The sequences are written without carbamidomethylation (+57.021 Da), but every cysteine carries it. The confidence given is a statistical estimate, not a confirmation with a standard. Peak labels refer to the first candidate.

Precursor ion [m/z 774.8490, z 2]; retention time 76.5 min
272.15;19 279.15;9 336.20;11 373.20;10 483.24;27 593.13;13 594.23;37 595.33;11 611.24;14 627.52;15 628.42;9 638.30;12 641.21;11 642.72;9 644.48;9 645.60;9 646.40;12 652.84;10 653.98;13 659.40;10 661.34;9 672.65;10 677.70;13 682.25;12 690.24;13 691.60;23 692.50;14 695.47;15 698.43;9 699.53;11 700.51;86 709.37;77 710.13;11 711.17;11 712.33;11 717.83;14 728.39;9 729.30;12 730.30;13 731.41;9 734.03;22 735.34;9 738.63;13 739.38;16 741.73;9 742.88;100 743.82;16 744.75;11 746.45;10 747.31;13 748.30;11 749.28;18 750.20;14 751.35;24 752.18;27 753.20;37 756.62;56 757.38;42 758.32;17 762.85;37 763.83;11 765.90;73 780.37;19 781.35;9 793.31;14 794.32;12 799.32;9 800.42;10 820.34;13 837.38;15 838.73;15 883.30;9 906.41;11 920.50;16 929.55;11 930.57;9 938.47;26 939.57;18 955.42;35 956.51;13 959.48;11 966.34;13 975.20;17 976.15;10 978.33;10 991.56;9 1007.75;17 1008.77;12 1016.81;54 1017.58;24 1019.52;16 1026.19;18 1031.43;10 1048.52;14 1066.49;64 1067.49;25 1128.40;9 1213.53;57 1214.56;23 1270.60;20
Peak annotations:
279.15: y2 +M(ox)L
336.20: y3 +G
483.24: y4 +F
611.24: y5 +Q
712.33: y6 +T
955.42: y8 +WG
739.38: y13²⁺
594.23: b6
780.37: b7 +W
837.38: b8 +G
938.47: b9 +T
1066.49: b10 +Q
1213.53: b11 +F
1270.60: b12 +G
709.37: b13²⁺ +M(ox)
751.35: y7-H2O
820.34: b8-NH3
1048.52: b10-H2O
765.90: precursor-H2O²⁺
595.33: b6 iso1
781.35: b7 iso1
939.57: b9 iso1
956.51: y8 iso1
1067.49: b10 iso1
1214.56: b11 iso1
Candidate: ANHVGDWGTQFGM(ox)L
Posterior probability: 0.99
Modifications: oxidation on M13
Calculated monoisotopic mass: 1547.6827 Da
Matched intensity: 34%
Cleavages seen: 9 of 13
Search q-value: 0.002
Species: Escherichia coli
Neutral mass: 1547.683 Da
Residues the ladder does not order: N2-D6

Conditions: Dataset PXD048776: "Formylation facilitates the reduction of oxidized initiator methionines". Sampled organism(s): Escherichia coli. Sample details: method: C18 nanoLC, Orbitrap Fusion Lumos, positive mode, DDA CID. enzyme=trypsin. Fragmentation = CID. The fragment scans are low resolution (about ±0.5 m/z).